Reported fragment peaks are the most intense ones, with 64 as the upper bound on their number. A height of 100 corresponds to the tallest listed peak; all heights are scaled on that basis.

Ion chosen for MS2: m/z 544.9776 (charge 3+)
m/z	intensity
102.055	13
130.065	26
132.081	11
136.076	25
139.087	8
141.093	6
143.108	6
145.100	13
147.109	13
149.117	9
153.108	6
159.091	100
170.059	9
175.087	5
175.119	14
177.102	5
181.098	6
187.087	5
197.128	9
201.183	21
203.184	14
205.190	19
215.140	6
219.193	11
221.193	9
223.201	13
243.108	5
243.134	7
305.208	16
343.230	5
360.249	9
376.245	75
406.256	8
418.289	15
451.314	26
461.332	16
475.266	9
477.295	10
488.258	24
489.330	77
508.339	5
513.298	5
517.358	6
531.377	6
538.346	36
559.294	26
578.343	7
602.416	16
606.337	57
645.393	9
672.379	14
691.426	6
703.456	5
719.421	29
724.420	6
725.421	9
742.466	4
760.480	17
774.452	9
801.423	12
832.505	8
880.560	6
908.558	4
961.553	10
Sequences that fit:
1) (itraq8)-TAEILELAGNAAR, 0.99
Elemental formula: C63[13C]7H121N20[15N]O23
Calculated mass: 1631.9149 Da
Error: -2.4 ppm
Explained intensity: 24%
Bond coverage: 9 of 12
Specificity: one end was not made by the enzyme
Peak assignments:
102.055	13	immonium E
130.065	26	none
132.081	11	none
136.076	25	none
139.087	8	none
141.093	6	none
143.108	6	none
145.100	13	none
147.109	13	none
149.117	9	none
153.108	6	none
159.091	100	none
170.059	9	none
175.087	5	none
175.119	14	y1
177.102	5	none
181.098	6	none
187.087	5	none
197.128	9	none
201.183	21	none
203.184	14	none
205.190	19	none
215.140	6	none
219.193	11	none
221.193	9	none
223.201	13	none
243.108	5	AGN internal
243.134	7	none
305.208	16	none
343.230	5	none
360.249	9	none
376.245	75	none
406.256	8	b1
418.289	15	none
451.314	26	none
461.332	16	none
475.266	9	none
477.295	10	b2
488.258	24	y5
489.330	77	none
508.339	5	none
513.298	5	none
517.358	6	none
531.377	6	none
538.346	36	none
559.294	26	y6
578.343	7	a3
602.416	16	none
606.337	57	b3
645.393	9	none
672.379	14	y7
691.426	6	a4
703.456	5	none
719.421	29	b4
724.420	6	none
725.421	9	none
742.466	4	none
760.480	17	none
774.452	9	none
801.423	12	y8
832.505	8	b5
880.560	6	none
908.558	4	none
961.553	10	b6

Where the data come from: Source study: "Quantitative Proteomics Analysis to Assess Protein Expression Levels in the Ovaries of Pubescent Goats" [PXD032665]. Species: Capra hircus. Sample conditions: strain: Anhui white goat; material: ovary; itraq mix: prepubertal and pubertal ovaries. Digest: trypsin. Spectra from Q Exactive HF.